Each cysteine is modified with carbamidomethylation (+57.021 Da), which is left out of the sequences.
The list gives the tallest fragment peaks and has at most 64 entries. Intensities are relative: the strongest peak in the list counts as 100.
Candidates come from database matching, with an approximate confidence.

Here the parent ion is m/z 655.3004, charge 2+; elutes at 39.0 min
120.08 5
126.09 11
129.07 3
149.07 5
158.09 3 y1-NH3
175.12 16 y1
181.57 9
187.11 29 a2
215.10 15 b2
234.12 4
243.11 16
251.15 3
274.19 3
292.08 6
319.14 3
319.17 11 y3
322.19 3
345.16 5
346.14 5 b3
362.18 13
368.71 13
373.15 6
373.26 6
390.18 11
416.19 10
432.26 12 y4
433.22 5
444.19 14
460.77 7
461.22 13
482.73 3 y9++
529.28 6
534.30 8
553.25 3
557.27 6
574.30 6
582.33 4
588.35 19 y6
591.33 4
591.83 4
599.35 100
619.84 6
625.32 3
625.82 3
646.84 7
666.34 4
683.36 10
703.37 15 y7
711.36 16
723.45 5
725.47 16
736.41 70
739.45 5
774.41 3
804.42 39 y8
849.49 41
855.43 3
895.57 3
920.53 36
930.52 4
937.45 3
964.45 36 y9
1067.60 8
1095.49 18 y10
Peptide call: DVMCTDGVIGSR
Posterior probability: 99%
Chemical formula: C51H88N16O20S2
Backbone bonds with an ion: 8 of 11
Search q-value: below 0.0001
Organism: Saccharomyces cerevisiae
Neutral mass: 1308.586 Da
Order not fixed by the main ion series: D1-V2, G7-V8, G10-S11

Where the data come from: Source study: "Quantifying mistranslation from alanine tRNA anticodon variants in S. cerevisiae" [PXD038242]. Sample species: Saccharomyces cerevisiae. Sample conditions: material: cells; medium: medium lacking leucine and uracil. The peptides come from proteins digested with trypsin. Instrument and fragmentation method: Orbitrap Eclipse, HCD.